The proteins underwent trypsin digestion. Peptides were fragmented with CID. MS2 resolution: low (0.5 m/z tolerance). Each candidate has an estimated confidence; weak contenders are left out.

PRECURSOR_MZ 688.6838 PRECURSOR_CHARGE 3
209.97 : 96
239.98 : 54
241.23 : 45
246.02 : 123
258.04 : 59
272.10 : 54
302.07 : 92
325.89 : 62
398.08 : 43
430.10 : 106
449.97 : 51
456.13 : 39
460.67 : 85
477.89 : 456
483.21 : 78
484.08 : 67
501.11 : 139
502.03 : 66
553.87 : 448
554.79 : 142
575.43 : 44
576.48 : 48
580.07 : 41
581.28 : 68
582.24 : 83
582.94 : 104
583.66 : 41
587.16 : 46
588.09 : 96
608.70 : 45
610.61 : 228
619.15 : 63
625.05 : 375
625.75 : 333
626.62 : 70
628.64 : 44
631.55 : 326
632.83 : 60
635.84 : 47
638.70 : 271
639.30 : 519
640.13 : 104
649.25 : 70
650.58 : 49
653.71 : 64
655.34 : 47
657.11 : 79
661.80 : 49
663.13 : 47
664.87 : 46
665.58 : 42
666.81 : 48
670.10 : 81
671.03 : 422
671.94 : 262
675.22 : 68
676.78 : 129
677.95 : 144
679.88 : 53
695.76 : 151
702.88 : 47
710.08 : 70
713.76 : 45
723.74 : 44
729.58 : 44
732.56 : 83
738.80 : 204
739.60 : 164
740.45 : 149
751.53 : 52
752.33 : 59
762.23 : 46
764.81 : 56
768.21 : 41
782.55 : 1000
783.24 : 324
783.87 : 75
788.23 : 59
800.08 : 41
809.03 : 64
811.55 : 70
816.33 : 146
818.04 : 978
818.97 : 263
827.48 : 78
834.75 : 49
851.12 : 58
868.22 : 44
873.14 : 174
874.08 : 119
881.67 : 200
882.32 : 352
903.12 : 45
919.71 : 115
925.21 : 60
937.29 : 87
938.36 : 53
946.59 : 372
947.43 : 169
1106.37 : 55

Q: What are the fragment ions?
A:
y2: 272.10
b3: 302.07
b4: 430.10
b5-H2O: 483.21
b5: 501.11
y10 2+: 553.87
b6: 588.09
y11 2+: 610.61
y18 3+: 631.55
y12 2+: 638.70
y5: 639.30
y5 13C: 640.13
b7: 675.22
y13 2+: 695.76
y14 2+: 738.80
y6: 752.33
y15 2+: 782.55
y16 2+: 818.04
y17-H2O 2+: 873.14
y17 2+: 882.32
y18 2+: 946.59

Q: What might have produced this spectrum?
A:
- TAEQASSLGIPLSGLDDHPR: very strong